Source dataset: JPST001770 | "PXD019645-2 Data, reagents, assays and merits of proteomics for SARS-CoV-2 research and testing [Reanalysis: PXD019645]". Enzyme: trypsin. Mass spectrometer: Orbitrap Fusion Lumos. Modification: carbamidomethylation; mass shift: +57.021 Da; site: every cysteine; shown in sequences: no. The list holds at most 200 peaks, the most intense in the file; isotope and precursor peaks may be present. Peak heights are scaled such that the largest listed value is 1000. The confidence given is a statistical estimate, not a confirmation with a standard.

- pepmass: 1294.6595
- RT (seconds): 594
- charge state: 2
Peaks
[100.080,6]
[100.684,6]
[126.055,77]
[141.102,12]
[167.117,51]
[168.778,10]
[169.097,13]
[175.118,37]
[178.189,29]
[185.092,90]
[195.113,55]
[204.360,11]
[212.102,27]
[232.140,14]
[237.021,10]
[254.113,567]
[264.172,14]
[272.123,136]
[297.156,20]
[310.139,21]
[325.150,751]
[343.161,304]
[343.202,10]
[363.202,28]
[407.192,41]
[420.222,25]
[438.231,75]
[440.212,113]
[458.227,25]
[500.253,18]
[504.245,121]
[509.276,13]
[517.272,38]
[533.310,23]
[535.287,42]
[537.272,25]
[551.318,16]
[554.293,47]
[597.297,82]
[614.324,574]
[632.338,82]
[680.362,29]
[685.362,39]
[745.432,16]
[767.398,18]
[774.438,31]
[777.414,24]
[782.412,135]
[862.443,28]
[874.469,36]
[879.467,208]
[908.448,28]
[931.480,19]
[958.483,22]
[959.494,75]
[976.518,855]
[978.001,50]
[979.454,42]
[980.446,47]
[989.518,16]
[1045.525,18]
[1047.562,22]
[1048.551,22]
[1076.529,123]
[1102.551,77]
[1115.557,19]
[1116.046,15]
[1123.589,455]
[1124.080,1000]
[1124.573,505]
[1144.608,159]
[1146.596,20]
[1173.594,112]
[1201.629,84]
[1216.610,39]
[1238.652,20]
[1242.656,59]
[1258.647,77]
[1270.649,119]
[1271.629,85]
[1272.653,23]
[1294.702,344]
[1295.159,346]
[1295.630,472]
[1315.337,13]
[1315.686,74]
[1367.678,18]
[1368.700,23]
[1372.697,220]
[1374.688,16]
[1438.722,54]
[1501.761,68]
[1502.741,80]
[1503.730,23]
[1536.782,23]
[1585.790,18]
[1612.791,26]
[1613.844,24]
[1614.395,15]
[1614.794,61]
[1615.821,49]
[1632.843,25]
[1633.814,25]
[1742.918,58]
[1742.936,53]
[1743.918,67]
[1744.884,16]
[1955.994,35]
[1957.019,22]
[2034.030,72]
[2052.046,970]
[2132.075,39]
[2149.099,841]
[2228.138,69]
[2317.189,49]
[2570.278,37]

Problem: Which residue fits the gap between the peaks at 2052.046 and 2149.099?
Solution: Observed 97.053, residue mass 97.053, matched to proline (P).

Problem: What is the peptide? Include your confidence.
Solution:
  [+42.0106]-AASAPPPPDKLEGGGGPAPPPAPPSTGR | 0.99

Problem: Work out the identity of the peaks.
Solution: 141.102 is int AP-CO; 167.117 is int PP-CO; 169.097 is int AP; 175.118 is y1; 185.092 is b2; 195.113 is int PP; 212.102 is int GGP; 232.140 is y2; 254.113 is b3-H2O; 272.123 is b3; 310.139 is int PPD; 325.150 is b4-H2O; 343.161 is b4; 363.202 is int APPP; 407.192 is int PPPD; 420.222 is y4; 438.231 is int PPDK; 440.212 is b5; 504.245 is int PPPPD; 517.272 is y5; 535.287 is int PPPDK; 537.272 is b6; 551.318 is int PPDKL; 597.297 is y6-NH3; 614.324 is y6; 632.338 is int PPPPDK; 680.362 is int PPDKLE; 685.362 is y7; 782.412 is y8; 862.443 is y9-NH3; 879.467 is y9; 959.494 is y10-NH3; 976.518 is y10; 978.001 is y21++; 1047.562 is y11; 1076.529 is b24-NH3++; 1123.589 is y24++; 1144.608 is y12; 1201.629 is y13; 1216.610 is b12; 1258.647 is y14; 1315.686 is y15; 1372.697 is y16; 1612.791 is b18; 1742.918 is y19; 1743.918 is y19 M+1; 2034.030 is y22-H2O; 2052.046 is y22; 2132.075 is y23-NH3; 2149.099 is y23; 2228.138 is y24-H2O; 2317.189 is y25

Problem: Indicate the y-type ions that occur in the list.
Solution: y1, y2, y4, y5, y6, y7, y8, y9, y10, y11, y12, y13, y14, y15, y16, y19, y21, y22, y23, y24 and y25.

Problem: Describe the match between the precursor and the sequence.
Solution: The expected m/z is 1294.6588, making the error +0.5 ppm.

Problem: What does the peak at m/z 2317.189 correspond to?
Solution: The ion at m/z 2317.189 is y25, corresponding to the last 25 residues (APPPPDKLEGGGGPAPPPAPPSTGR), charge 1+.